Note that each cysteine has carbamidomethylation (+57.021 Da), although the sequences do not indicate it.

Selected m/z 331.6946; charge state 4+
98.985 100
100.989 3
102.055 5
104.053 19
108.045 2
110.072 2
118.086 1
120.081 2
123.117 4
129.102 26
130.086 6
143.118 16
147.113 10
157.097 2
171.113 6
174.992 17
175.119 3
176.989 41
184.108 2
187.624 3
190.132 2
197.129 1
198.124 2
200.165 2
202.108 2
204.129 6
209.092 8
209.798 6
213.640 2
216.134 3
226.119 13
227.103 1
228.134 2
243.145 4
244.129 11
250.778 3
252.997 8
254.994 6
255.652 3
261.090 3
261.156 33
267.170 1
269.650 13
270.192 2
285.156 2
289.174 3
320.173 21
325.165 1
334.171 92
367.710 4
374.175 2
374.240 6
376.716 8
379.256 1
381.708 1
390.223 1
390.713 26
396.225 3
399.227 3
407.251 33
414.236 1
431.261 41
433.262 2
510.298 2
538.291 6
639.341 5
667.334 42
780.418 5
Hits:
  RLHMELIGLNK, probability 0.99
Modifications: none
Calculated monoisotopic mass: 1322.7493 Da
Precursor error: +0.0 ppm
Cleavages seen: 9 of 10
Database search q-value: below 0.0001
Species: Cupriavidus necator
Measured neutral mass: 1322.749 Da
Matched peaks:
| m/z | ion |
|---|---|
| 102.06 | E immonium |
| 104.05 | M immonium |
| 110.07 | H immonium |
| 129.10 | y1-H2O |
| 130.09 | y1-NH3 |
| 143.12 | IG-CO internal |
| 147.11 | y1 |
| 171.11 | IG internal |
| 187.62 | y3++ |
| 204.13 | b3++ |
| 216.13 | y4++ |
| 228.13 | LN internal |
| 243.15 | y2-H2O |
| 244.13 | y2-NH3 |
| 261.09 | ME internal |
| 261.16 | y2 |
| 269.65 | b4++ |
| 270.19 | b2 |
| 285.16 | GLN internal |
| 325.17 | b5-H2O++ |
| 334.17 | b5++ |
| 374.18 | MEL internal |
| 374.24 | y3 |
| 379.26 | a3 |
| 381.71 | b6-H2O++ |
| 390.22 | b3-NH3 |
| 390.71 | b6++ |
| 407.25 | b3 |
| 414.24 | y4-NH3 |
| 431.26 | y4 |
| 510.30 | a4 |
| 538.29 | b4 |
| 639.34 | a5 |
| 667.33 | b5 |
| 780.42 | b6 |

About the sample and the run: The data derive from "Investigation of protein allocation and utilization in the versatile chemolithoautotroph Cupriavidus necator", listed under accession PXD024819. Sample: Cupriavidus necator H16. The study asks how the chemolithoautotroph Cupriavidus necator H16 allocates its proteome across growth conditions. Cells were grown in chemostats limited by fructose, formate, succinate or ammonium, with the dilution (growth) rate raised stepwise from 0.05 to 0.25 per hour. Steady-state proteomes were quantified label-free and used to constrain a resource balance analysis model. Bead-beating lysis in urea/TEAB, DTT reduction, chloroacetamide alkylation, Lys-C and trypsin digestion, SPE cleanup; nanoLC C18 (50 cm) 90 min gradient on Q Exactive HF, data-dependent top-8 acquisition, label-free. Sample details: strain: H16 (DSM 428); genome: GCA_000009285.2; material: whole cells; setting: chemostat steady state; medium: minimal medium, ammonium limitation (fructose carbon source); dilution rate: 0.20 per hour. Protein digestion was performed with trypsin. Setup: Q Exactive HF, HCD.